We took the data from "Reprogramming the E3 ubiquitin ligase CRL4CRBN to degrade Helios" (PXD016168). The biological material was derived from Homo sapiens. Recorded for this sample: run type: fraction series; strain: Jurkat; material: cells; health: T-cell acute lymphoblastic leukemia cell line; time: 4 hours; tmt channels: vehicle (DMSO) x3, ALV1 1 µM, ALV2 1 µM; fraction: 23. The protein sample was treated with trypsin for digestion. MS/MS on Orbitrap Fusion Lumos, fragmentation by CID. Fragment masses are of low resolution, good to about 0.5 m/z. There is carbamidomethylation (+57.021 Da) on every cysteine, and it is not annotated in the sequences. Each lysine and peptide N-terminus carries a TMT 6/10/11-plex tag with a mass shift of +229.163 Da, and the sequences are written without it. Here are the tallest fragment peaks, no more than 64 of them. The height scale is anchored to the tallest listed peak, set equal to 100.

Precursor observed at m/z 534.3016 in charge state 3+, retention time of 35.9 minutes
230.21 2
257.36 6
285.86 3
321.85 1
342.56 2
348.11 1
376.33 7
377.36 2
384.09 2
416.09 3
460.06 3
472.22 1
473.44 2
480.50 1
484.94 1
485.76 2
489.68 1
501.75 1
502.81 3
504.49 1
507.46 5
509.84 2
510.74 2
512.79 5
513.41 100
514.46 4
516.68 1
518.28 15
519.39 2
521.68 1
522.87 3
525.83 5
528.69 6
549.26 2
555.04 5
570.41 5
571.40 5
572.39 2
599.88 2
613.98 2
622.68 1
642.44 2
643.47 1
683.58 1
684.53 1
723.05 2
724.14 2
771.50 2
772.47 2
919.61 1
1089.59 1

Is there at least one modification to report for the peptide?
Yes, list oxidation on M6.

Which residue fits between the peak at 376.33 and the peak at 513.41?
They sit 137.08 apart, and that matches histidine (H) (residue mass 137.06).

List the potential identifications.
#1 NQVAEM[Oxidation]LGHK, probability 0.99

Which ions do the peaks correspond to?
y2²⁺ 257.36; y3²⁺ 285.86; y1 376.33; y1 13C 377.36; y5²⁺ 416.09; b6²⁺ 460.06; y2 513.41; y2 13C 514.46; y3 570.41; b3 571.40; b3 13C 572.39; b5 771.50

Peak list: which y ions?
y1, y2, y3 and y5.

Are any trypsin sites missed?
None.